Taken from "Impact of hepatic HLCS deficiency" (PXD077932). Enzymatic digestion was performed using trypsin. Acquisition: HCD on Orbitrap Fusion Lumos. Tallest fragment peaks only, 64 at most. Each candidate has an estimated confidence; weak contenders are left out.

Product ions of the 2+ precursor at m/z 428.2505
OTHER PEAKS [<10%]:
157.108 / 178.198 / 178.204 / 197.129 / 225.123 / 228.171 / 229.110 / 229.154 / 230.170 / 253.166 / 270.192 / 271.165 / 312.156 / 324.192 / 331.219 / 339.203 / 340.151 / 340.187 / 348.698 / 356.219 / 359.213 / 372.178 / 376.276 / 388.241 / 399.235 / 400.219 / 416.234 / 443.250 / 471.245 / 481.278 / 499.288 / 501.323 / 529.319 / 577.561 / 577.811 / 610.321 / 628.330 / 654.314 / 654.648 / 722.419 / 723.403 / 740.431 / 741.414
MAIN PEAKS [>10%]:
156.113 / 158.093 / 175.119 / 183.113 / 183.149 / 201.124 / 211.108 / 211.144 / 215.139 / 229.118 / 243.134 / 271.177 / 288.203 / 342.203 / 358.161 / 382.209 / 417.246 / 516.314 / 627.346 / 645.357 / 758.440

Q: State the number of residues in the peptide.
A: 7 residues in total.

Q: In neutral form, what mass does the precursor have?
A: By the relation M = (m/z − 1.00728) × 2, M is 854.486 Da.

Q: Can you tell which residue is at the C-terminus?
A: Arginine, written R.

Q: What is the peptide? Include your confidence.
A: (ac)-SLIPVER
Confidence: strong

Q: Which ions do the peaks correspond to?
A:
y1	175.119
b2	243.134
y1-17	158.093
a2	215.139
b2-18	225.123
y1-18	157.108
b3	356.219